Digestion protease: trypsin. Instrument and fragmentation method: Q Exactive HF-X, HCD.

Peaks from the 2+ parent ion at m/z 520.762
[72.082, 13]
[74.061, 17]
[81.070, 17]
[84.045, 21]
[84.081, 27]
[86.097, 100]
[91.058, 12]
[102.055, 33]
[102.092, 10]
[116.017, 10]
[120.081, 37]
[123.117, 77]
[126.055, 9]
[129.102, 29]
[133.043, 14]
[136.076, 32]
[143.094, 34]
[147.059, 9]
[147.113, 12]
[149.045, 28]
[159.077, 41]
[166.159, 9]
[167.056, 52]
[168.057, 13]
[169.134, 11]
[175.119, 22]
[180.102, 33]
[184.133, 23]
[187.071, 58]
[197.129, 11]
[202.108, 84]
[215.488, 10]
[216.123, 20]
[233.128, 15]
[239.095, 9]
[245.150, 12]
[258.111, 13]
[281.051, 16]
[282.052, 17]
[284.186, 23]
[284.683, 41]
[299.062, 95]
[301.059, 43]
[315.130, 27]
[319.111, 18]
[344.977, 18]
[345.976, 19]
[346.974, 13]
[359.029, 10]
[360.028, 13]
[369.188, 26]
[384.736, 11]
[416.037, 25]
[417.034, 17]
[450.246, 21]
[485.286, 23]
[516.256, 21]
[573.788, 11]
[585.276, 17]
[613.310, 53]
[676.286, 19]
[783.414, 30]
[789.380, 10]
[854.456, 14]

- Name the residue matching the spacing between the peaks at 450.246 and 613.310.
  Observed 163.064, residue mass 163.063, matched to tyrosine (Y).

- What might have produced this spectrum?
  DAAGIYGFAR
Estimated confidence: 0.99

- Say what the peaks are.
  86.097 = imm L/I, 120.081 = imm F, 136.076 = imm Y, 159.077 = a2, 175.119 = y1, 187.071 = b2, 258.111 = b3, 315.130 = b4, 450.246 = y4, 613.310 = y5, 783.414 = y7, 854.456 = y8

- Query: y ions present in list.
  y1, y4, y5, y7 and y8.

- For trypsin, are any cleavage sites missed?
  It has none.